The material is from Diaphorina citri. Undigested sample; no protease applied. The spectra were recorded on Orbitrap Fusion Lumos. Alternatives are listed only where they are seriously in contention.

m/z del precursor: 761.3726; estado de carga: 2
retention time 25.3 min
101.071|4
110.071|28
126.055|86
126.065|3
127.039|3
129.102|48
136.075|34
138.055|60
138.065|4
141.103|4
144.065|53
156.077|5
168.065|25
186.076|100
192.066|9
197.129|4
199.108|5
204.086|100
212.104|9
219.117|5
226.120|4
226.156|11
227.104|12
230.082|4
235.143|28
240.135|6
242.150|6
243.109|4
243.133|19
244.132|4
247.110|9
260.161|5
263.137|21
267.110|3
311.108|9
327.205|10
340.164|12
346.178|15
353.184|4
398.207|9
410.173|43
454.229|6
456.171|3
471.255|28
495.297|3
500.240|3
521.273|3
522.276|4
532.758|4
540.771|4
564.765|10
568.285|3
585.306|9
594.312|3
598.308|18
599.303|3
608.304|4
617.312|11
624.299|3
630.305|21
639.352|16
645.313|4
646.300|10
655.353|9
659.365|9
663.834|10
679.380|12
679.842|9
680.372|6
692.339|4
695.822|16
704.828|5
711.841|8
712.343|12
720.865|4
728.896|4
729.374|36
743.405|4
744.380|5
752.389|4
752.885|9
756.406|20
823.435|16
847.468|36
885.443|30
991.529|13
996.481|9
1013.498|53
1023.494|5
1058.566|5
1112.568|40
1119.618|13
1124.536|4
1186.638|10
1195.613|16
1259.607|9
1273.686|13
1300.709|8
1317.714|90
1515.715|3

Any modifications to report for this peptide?
Yes, list oxidation on M3.

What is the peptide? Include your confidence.
VYM[Oxidation]VQETRTHEI (0.99)

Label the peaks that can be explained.
- 101.07: immonium Q
- 110.07: immonium H
- 136.08: immonium Y
- 235.14: a2
- 243.13: y2-H2O
- 263.14: b2
- 346.18: b3-CH4SO
- 398.21: y3
- 410.17: b3
- 598.31: y10-CH4SO²⁺
- 630.31: y10²⁺
- 655.35: y5
- 679.84: y11-CH4SO²⁺
- 695.82: b11²⁺
- 711.84: y11²⁺
- 712.34: y11²⁺ iso1
- 729.37: p-CH4SO²⁺
- 756.41: y6
- 885.44: y7
- 996.48: y8-NH3
- 1013.50: y8
- 1023.49: b8
- 1112.57: y9
- 1124.54: b9
- 1195.61: y10-CH4SO
- 1259.61: y10

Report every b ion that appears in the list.
b2, b3, b8, b9 and b11.

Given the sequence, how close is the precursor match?
The m/z should be 761.3719 in theory, so the error is +0.9 ppm.

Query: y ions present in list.
y3, y5, y6, y7, y8, y9, y10 and y11.

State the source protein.
Paramyosin, long form (LOC103508718, A0A3Q0IRX6), residues 1338 to 1349.